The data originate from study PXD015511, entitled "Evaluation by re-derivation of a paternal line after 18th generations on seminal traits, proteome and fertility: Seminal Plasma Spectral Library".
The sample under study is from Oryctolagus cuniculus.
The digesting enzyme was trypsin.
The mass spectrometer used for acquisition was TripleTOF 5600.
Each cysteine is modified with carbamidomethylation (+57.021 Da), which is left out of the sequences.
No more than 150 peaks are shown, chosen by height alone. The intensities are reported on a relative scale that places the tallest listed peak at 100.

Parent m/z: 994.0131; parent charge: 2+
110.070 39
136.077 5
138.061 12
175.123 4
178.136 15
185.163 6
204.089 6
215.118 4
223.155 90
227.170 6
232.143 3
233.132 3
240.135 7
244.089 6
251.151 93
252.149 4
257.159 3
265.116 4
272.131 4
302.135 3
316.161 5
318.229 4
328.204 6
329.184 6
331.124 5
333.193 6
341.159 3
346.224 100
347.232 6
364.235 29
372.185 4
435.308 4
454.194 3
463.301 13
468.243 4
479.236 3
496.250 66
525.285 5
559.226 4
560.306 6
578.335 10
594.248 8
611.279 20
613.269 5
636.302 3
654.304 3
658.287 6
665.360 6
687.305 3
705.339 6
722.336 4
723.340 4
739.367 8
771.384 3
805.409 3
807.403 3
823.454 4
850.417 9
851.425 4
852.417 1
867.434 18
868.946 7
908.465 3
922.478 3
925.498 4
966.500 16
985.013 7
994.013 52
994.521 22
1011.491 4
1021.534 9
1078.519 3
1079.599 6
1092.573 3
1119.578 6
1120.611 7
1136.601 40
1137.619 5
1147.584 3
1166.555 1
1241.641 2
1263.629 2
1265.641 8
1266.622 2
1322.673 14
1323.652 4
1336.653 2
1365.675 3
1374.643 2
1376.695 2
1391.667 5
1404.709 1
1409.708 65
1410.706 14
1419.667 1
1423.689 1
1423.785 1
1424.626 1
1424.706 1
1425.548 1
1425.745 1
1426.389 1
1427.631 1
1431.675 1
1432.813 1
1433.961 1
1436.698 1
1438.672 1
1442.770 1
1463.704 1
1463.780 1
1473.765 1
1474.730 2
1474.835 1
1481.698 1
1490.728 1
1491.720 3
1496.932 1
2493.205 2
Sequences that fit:
1. HLLVDSGEGLVQKDYTGR | confident, 99%
Modifications: none; Chemical formula: C86H139N25O29; Cleavages seen: 17 of 17; Protein match: Polymeric immunoglobulin receptor (PIGR, P01832); Observed mass: 1986.012 Da
Matched peaks: 110.070 is immonium H, 136.077 is immonium Y, 175.123 is y1+, 215.118 is y2-NH3+, 223.155 is a2+, 232.143 is y2+, 251.151 is b2+, 257.159 is int(QK), 302.135 is int(VDS), 316.161 is y3-NH3+, 331.124 is int(SGEG), 333.193 is y3+, 346.224 is b3-H2O+, 364.235 is b3+, 435.308 is a4+, 463.301 is b4+, 479.236 is y4-NH3+, 496.250 is y4+, 578.335 is b5+, 594.248 is y5-NH3+, 611.279 is y5+, 665.360 is b6+, 722.336 is y6-NH3+, 739.367 is y6+, 850.417 is y7-NH3+, 851.425 is y7-NH3+ 13C, 867.434 is y7+, 868.946 is y16++, 908.465 is b9+, 925.498 is y17++, 966.500 is y8+, 985.013 is precursor-H2O++, 994.013 is precursor++, 994.521 is precursor++ 13C, 1021.534 is b10+, 1079.599 is y9+, 1119.578 is y10-NH3+, 1120.611 is b11+, 1136.601 is y10+, 1265.641 is y11+, 1322.673 is y12+, 1391.667 is y13-H2O+, 1409.708 is y13+, 1410.706 is y13+ 13C, 1473.765 is b14-H2O+, 1474.730 is b14-NH3+